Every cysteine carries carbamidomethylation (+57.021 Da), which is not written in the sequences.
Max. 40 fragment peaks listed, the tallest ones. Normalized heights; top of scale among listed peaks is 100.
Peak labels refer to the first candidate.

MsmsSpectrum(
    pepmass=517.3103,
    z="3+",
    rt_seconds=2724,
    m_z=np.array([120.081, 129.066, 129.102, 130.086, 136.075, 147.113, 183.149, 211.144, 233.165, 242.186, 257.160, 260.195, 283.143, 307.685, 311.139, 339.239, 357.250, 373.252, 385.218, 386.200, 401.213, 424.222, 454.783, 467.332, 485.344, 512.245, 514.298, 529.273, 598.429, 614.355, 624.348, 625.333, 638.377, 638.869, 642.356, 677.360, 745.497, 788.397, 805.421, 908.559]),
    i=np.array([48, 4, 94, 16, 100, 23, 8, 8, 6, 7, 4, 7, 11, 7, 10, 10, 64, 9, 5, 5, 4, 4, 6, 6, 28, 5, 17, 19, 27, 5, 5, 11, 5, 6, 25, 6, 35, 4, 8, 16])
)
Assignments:
m/z 120.081: b3-H2O^2+
m/z 129.066: b2
m/z 129.102: y1-H2O
m/z 130.086: y1-NH3
m/z 136.075: immonium Y
m/z 147.113: y1
m/z 183.149: internal PL-CO
m/z 211.144: internal PL
m/z 242.186: y2-H2O
m/z 257.160: b3
m/z 260.195: y2
m/z 283.143: internal YF-CO
m/z 311.139: internal YF
m/z 339.239: y3-H2O
m/z 357.250: y3
m/z 373.252: y6^2+
m/z 385.218: b4
m/z 386.200: internal QSGL
m/z 401.213: internal KQSG
m/z 424.222: internal LYF
m/z 454.783: y7^2+
m/z 467.332: y4-H2O
m/z 485.344: y4
m/z 512.245: b6-NH3
m/z 529.273: b6
m/z 598.429: y5
m/z 624.348: b7-H2O
m/z 625.333: b7-NH3
m/z 638.377: y11-H2O^2+
m/z 638.869: y11-NH3^2+
m/z 642.356: b7
m/z 745.497: y6
m/z 788.397: b8-NH3
m/z 805.421: b8
m/z 908.559: y7
ID: GAKQSGLYFIKPLK
How sure: secure, 99%
Modified residues: none
Molecular formula: C74H120N18O18
Calculated mass: 1548.9028 Da
Precursor error: +4.0 ppm
Share of listed intensity explained: 94%
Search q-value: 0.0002
From protein: Fibrinogen gamma chain (FGG, P02679)
Position in protein: 186-199
Taxon: Homo sapiens

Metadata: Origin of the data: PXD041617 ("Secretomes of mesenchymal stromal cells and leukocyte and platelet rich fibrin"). Biological source: Homo sapiens. Experimental condition: material: L-PRF conditioned medium; extract: conditioned medium, 3 kDa ultrafiltration. Protein cleavage by trypsin. Acquisition details: instrument LTQ Orbitrap Elite, fragmentation HCD.